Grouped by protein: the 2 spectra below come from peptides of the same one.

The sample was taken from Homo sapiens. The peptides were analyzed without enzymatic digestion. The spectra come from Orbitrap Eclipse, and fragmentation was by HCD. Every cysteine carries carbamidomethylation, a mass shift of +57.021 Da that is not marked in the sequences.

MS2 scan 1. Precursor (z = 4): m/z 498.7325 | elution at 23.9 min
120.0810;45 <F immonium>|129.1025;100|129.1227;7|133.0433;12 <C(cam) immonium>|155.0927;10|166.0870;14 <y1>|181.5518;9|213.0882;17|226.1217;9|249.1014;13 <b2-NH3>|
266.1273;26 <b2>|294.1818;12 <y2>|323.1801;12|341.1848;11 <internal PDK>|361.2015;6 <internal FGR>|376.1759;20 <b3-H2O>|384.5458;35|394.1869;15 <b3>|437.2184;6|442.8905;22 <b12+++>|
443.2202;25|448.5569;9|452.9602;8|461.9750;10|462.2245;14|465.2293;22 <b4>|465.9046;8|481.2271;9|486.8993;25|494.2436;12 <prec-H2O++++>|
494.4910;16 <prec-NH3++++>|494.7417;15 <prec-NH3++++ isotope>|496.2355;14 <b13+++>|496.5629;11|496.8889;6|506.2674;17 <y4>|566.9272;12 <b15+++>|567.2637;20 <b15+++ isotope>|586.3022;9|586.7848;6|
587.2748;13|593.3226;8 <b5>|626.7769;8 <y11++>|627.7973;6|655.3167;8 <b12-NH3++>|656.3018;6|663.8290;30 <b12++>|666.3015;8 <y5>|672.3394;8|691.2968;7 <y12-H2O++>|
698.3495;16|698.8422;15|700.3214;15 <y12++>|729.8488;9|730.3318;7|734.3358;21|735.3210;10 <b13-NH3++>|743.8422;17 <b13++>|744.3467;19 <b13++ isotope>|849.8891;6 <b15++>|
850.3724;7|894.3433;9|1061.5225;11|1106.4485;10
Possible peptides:
1. HQQAKFGRNGSDCPDKF | almost certain, 99%

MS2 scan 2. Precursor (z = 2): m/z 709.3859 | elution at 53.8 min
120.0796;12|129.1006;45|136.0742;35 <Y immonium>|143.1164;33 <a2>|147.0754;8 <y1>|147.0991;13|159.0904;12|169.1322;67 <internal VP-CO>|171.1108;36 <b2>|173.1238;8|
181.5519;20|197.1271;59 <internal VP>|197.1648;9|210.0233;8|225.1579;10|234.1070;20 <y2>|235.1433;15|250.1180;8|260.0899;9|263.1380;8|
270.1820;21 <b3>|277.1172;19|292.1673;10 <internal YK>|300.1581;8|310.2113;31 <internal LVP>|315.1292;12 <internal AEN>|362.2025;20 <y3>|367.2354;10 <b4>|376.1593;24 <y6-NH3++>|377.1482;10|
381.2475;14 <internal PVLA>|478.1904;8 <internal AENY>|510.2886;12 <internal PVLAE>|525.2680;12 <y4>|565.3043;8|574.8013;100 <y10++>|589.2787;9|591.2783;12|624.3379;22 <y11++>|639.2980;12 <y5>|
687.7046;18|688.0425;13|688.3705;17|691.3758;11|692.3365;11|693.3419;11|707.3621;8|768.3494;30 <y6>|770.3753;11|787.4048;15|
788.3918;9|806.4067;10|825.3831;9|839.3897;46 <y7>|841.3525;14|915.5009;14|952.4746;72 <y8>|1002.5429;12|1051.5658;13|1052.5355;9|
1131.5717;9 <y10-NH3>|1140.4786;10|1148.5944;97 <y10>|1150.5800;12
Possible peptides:
1. GLVPVLAENYKSQ | almost certain, 99%

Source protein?
Lactotransferrin (LTF, P02788).

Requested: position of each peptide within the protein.
GLVPVLAENYKSQ (425-437), HQQAKFGRNGSDCPDKF (634-650).

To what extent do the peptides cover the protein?
4% of the sequence (30 out of 710 residues).